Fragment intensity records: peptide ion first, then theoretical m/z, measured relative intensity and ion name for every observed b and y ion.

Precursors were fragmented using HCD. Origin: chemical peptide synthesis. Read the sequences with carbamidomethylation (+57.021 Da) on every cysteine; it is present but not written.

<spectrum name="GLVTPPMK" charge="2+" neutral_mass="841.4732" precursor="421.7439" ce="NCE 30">
<peakList>
  <peak mz="147.113" rel_int="4" annotation="y1+"/>
  <peak mz="171.113" rel_int="27" annotation="b2+"/>
  <peak mz="236.633" rel_int="3" annotation="y4++"/>
  <peak mz="270.181" rel_int="5" annotation="b3+"/>
  <peak mz="278.153" rel_int="5" annotation="y2+"/>
  <peak mz="371.229" rel_int="2" annotation="b4+"/>
  <peak mz="375.206" rel_int="17" annotation="y3+"/>
  <peak mz="472.259" rel_int="100" annotation="y4+"/>
  <peak mz="573.307" rel_int="33" annotation="y5+"/>
  <peak mz="672.375" rel_int="24" annotation="y6+"/>
</peakList>
</spectrum>

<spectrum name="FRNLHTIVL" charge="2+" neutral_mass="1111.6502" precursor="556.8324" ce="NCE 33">
<peakList>
  <peak mz="132.102" rel_int="2" annotation="y1+"/>
  <peak mz="231.170" rel_int="10" annotation="y2+"/>
  <peak mz="334.685" rel_int="31" annotation="b5++"/>
  <peak mz="385.209" rel_int="100" annotation="b6++"/>
  <peak mz="418.220" rel_int="2" annotation="b3+"/>
  <peak mz="441.751" rel_int="23" annotation="b7++"/>
  <peak mz="491.285" rel_int="10" annotation="b8++"/>
  <peak mz="531.304" rel_int="6" annotation="b4+"/>
  <peak mz="668.363" rel_int="17" annotation="b5+"/>
  <peak mz="769.410" rel_int="14" annotation="b6+"/>
  <peak mz="882.494" rel_int="10" annotation="b7+"/>
  <peak mz="981.563" rel_int="1" annotation="b8+"/>
</peakList>
</spectrum>

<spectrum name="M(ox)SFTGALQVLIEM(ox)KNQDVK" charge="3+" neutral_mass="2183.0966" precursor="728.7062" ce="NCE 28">
<peakList>
  <peak mz="147.113" rel_int="27" annotation="y1+"/>
  <peak mz="235.075" rel_int="86" annotation="b2+"/>
  <peak mz="246.181" rel_int="48" annotation="y2+"/>
  <peak mz="361.208" rel_int="7" annotation="y3+"/>
  <peak mz="382.143" rel_int="48" annotation="b3+"/>
  <peak mz="483.191" rel_int="9" annotation="b4+"/>
  <peak mz="489.267" rel_int="7" annotation="y4+"/>
  <peak mz="603.310" rel_int="14" annotation="y5+"/>
  <peak mz="611.249" rel_int="7" annotation="b6+"/>
  <peak mz="666.863" rel_int="9" annotation="y11++"/>
  <peak mz="724.333" rel_int="2" annotation="b7+"/>
  <peak mz="730.893" rel_int="14" annotation="y12++"/>
  <peak mz="731.405" rel_int="20" annotation="y6+"/>
  <peak mz="787.435" rel_int="27" annotation="y13++"/>
  <peak mz="822.953" rel_int="14" annotation="y14++"/>
  <peak mz="851.464" rel_int="80" annotation="y15++"/>
  <peak mz="878.440" rel_int="11" annotation="y7+"/>
  <peak mz="901.988" rel_int="100" annotation="y16++"/>
  <peak mz="975.522" rel_int="61" annotation="y17++"/>
  <peak mz="1007.483" rel_int="20" annotation="y8+"/>
  <peak mz="1019.038" rel_int="20" annotation="y18++"/>
  <peak mz="1120.567" rel_int="25" annotation="y9+"/>
  <peak mz="1233.651" rel_int="20" annotation="y10+"/>
</peakList>
</spectrum>

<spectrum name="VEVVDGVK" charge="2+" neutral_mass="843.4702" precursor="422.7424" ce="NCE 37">
<peakList>
  <peak mz="147.113" rel_int="48" annotation="y1+"/>
  <peak mz="229.118" rel_int="58" annotation="b2+"/>
  <peak mz="246.181" rel_int="14" annotation="y2+"/>
  <peak mz="303.203" rel_int="52" annotation="y3+"/>
  <peak mz="328.187" rel_int="2" annotation="b3+"/>
  <peak mz="418.230" rel_int="100" annotation="y4+"/>
  <peak mz="517.298" rel_int="32" annotation="y5+"/>
  <peak mz="616.366" rel_int="25" annotation="y6+"/>
  <peak mz="745.409" rel_int="12" annotation="y7+"/>
</peakList>
</spectrum>

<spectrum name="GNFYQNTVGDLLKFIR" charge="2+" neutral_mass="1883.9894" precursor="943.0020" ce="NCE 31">
<peakList>
  <peak mz="172.072" rel_int="28" annotation="b2+"/>
  <peak mz="175.119" rel_int="23" annotation="y1+"/>
  <peak mz="288.203" rel_int="11" annotation="y2+"/>
  <peak mz="319.140" rel_int="59" annotation="b3+"/>
  <peak mz="435.271" rel_int="33" annotation="y3+"/>
  <peak mz="482.203" rel_int="11" annotation="b4+"/>
  <peak mz="563.366" rel_int="19" annotation="y4+"/>
  <peak mz="581.353" rel_int="1" annotation="y10++"/>
  <peak mz="610.262" rel_int="7" annotation="b5+"/>
  <peak mz="638.375" rel_int="4" annotation="y11++"/>
  <peak mz="676.450" rel_int="11" annotation="y5+"/>
  <peak mz="702.404" rel_int="8" annotation="y12++"/>
  <peak mz="724.305" rel_int="3" annotation="b6+"/>
  <peak mz="783.936" rel_int="19" annotation="y13++"/>
  <peak mz="789.535" rel_int="34" annotation="y6+"/>
  <peak mz="825.353" rel_int="4" annotation="b7+"/>
  <peak mz="857.470" rel_int="14" annotation="y14++"/>
  <peak mz="904.561" rel_int="12" annotation="y7+"/>
  <peak mz="914.491" rel_int="3" annotation="y15++"/>
  <peak mz="961.583" rel_int="100" annotation="y8+"/>
  <peak mz="1060.651" rel_int="50" annotation="y9+"/>
  <peak mz="1161.699" rel_int="39" annotation="y10+"/>
  <peak mz="1275.742" rel_int="60" annotation="y11+"/>
  <peak mz="1403.801" rel_int="32" annotation="y12+"/>
  <peak mz="1566.864" rel_int="8" annotation="y13+"/>
</peakList>
</spectrum>

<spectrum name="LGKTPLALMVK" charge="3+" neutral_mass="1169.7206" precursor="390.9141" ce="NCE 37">
<peakList>
  <peak mz="147.113" rel_int="100" annotation="y1+"/>
  <peak mz="171.113" rel_int="14" annotation="b2+"/>
  <peak mz="246.181" rel_int="98" annotation="y2+"/>
  <peak mz="249.158" rel_int="10" annotation="b5++"/>
  <peak mz="299.208" rel_int="23" annotation="b3+"/>
  <peak mz="377.222" rel_int="65" annotation="y3+"/>
  <peak mz="386.243" rel_int="5" annotation="y7++"/>
  <peak mz="400.255" rel_int="58" annotation="b4+"/>
  <peak mz="490.306" rel_int="36" annotation="y4+"/>
  <peak mz="497.308" rel_int="20" annotation="b5+"/>
  <peak mz="561.343" rel_int="44" annotation="y5+"/>
  <peak mz="610.392" rel_int="4" annotation="b6+"/>
  <peak mz="674.427" rel_int="9" annotation="y6+"/>
  <peak mz="681.429" rel_int="5" annotation="b7+"/>
  <peak mz="771.480" rel_int="21" annotation="y7+"/>
  <peak mz="794.513" rel_int="1" annotation="b8+"/>
  <peak mz="872.527" rel_int="4" annotation="y8+"/>
</peakList>
</spectrum>

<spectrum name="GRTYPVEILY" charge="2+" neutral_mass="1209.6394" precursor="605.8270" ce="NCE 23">
<peakList>
  <peak mz="182.081" rel_int="20" annotation="y1+"/>
  <peak mz="295.165" rel_int="36" annotation="y2+"/>
  <peak mz="402.206" rel_int="18" annotation="b7++"/>
  <peak mz="408.249" rel_int="3" annotation="y3+"/>
  <peak mz="458.748" rel_int="99" annotation="b8++"/>
  <peak mz="478.241" rel_int="4" annotation="b4+"/>
  <peak mz="515.290" rel_int="42" annotation="b9++"/>
  <peak mz="537.292" rel_int="1" annotation="y4+"/>
  <peak mz="674.362" rel_int="5" annotation="b6+"/>
  <peak mz="733.413" rel_int="2" annotation="y6+"/>
  <peak mz="803.405" rel_int="46" annotation="b7+"/>
  <peak mz="916.489" rel_int="100" annotation="b8+"/>
  <peak mz="1029.573" rel_int="24" annotation="b9+"/>
</peakList>
</spectrum>

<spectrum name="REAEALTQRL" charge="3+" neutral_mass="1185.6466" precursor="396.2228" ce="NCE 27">
<peakList>
  <peak mz="132.102" rel_int="3" annotation="y1+"/>
  <peak mz="243.619" rel_int="2" annotation="b4++"/>
  <peak mz="259.158" rel_int="6" annotation="y4++"/>
  <peak mz="286.151" rel_int="5" annotation="b2+"/>
  <peak mz="288.203" rel_int="4" annotation="y2+"/>
  <peak mz="315.700" rel_int="2" annotation="y5++"/>
  <peak mz="357.188" rel_int="20" annotation="b3+"/>
  <peak mz="386.203" rel_int="4" annotation="b7++"/>
  <peak mz="416.262" rel_int="27" annotation="y3+"/>
  <peak mz="486.231" rel_int="64" annotation="b4+"/>
  <peak mz="517.309" rel_int="100" annotation="y4+"/>
  <peak mz="528.283" rel_int="4" annotation="b9++"/>
  <peak mz="557.268" rel_int="90" annotation="b5+"/>
  <peak mz="630.393" rel_int="15" annotation="y5+"/>
  <peak mz="670.352" rel_int="14" annotation="b6+"/>
  <peak mz="701.430" rel_int="5" annotation="y6+"/>
</peakList>
</spectrum>

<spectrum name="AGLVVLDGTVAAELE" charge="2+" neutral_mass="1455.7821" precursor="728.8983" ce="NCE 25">
<peakList>
  <peak mz="148.060" rel_int="77" annotation="y1+"/>
  <peak mz="242.150" rel_int="15" annotation="b3+"/>
  <peak mz="261.145" rel_int="100" annotation="y2+"/>
  <peak mz="341.218" rel_int="26" annotation="b4+"/>
  <peak mz="440.287" rel_int="25" annotation="b5+"/>
  <peak mz="532.261" rel_int="12" annotation="y5+"/>
  <peak mz="553.371" rel_int="13" annotation="b6+"/>
  <peak mz="725.419" rel_int="13" annotation="b8+"/>
  <peak mz="925.535" rel_int="16" annotation="b10+"/>
  <peak mz="996.572" rel_int="21" annotation="b11+"/>
  <peak mz="1017.510" rel_int="13" annotation="y10+"/>
  <peak mz="1067.609" rel_int="23" annotation="b12+"/>
  <peak mz="1196.652" rel_int="55" annotation="b13+"/>
</peakList>
</spectrum>

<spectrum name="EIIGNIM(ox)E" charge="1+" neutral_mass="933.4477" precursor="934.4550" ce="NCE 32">
<peakList>
  <peak mz="243.134" rel_int="36" annotation="b2+"/>
  <peak mz="295.096" rel_int="100" annotation="y2+"/>
  <peak mz="356.218" rel_int="13" annotation="b3+"/>
  <peak mz="408.180" rel_int="39" annotation="y3+"/>
  <peak mz="413.239" rel_int="7" annotation="b4+"/>
  <peak mz="522.223" rel_int="4" annotation="y4+"/>
  <peak mz="527.282" rel_int="34" annotation="b5+"/>
  <peak mz="579.244" rel_int="10" annotation="y5+"/>
  <peak mz="640.366" rel_int="22" annotation="b6+"/>
  <peak mz="692.328" rel_int="14" annotation="y6+"/>
  <peak mz="787.402" rel_int="2" annotation="b7+"/>
</peakList>
</spectrum>

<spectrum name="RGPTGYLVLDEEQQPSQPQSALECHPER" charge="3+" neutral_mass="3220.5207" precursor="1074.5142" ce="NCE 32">
<peakList>
  <peak mz="175.119" rel_int="13" annotation="y1+"/>
  <peak mz="373.203" rel_int="4" annotation="b7++"/>
  <peak mz="401.214" rel_int="45" annotation="y3+"/>
  <peak mz="412.230" rel_int="4" annotation="b4+"/>
  <peak mz="422.737" rel_int="4" annotation="b8++"/>
  <peak mz="536.793" rel_int="4" annotation="b10++"/>
  <peak mz="538.273" rel_int="17" annotation="y4+"/>
  <peak mz="549.753" rel_int="2" annotation="y9++"/>
  <peak mz="601.314" rel_int="4" annotation="b11++"/>
  <peak mz="613.783" rel_int="2" annotation="y10++"/>
  <peak mz="632.315" rel_int="11" annotation="b6+"/>
  <peak mz="662.309" rel_int="40" annotation="y11++"/>
  <peak mz="665.836" rel_int="6" annotation="b12++"/>
  <peak mz="698.304" rel_int="23" annotation="y5+"/>
  <peak mz="729.865" rel_int="2" annotation="b13++"/>
  <peak mz="745.399" rel_int="21" annotation="b7+"/>
  <peak mz="793.894" rel_int="11" annotation="b14++"/>
  <peak mz="818.381" rel_int="32" annotation="y14++"/>
  <peak mz="827.346" rel_int="21" annotation="y6+"/>
  <peak mz="844.468" rel_int="49" annotation="b8+"/>
  <peak mz="940.431" rel_int="17" annotation="y7+"/>
  <peak mz="957.552" rel_int="36" annotation="b9+"/>
  <peak mz="1011.468" rel_int="13" annotation="y8+"/>
  <peak mz="1072.579" rel_int="30" annotation="b10+"/>
  <peak mz="1098.500" rel_int="26" annotation="y9+"/>
  <peak mz="1201.621" rel_int="19" annotation="b11+"/>
  <peak mz="1226.558" rel_int="4" annotation="y10+"/>
  <peak mz="1323.611" rel_int="100" annotation="y11+"/>
  <peak mz="1330.664" rel_int="28" annotation="b12+"/>
  <peak mz="1451.670" rel_int="6" annotation="y12+"/>
  <peak mz="1458.722" rel_int="23" annotation="b13+"/>
  <peak mz="1459.691" rel_int="19" annotation="b26++"/>
  <peak mz="1538.702" rel_int="6" annotation="y13+"/>
  <peak mz="1586.781" rel_int="34" annotation="b14+"/>
  <peak mz="1635.754" rel_int="30" annotation="y14+"/>
  <peak mz="1763.813" rel_int="4" annotation="y15+"/>
  <peak mz="1770.866" rel_int="2" annotation="b16+"/>
  <peak mz="1898.924" rel_int="4" annotation="b17+"/>
</peakList>
</spectrum>

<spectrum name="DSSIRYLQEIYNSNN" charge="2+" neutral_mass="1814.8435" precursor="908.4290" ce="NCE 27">
<peakList>
  <peak mz="133.061" rel_int="9" annotation="y1+"/>
  <peak mz="247.104" rel_int="15" annotation="y2+"/>
  <peak mz="334.136" rel_int="19" annotation="y3+"/>
  <peak mz="448.179" rel_int="12" annotation="y4+"/>
  <peak mz="546.770" rel_int="25" annotation="b9++"/>
  <peak mz="559.283" rel_int="12" annotation="b5+"/>
  <peak mz="603.312" rel_int="6" annotation="b10++"/>
  <peak mz="611.242" rel_int="17" annotation="y5+"/>
  <peak mz="722.347" rel_int="10" annotation="b6+"/>
  <peak mz="724.326" rel_int="5" annotation="y6+"/>
  <peak mz="785.381" rel_int="24" annotation="b13++"/>
  <peak mz="835.431" rel_int="32" annotation="b7+"/>
  <peak mz="963.489" rel_int="35" annotation="b8+"/>
  <peak mz="1092.532" rel_int="56" annotation="b9+"/>
  <peak mz="1205.616" rel_int="100" annotation="b10+"/>
  <peak mz="1368.679" rel_int="54" annotation="b11+"/>
  <peak mz="1482.722" rel_int="20" annotation="b12+"/>
  <peak mz="1569.754" rel_int="7" annotation="b13+"/>
</peakList>
</spectrum>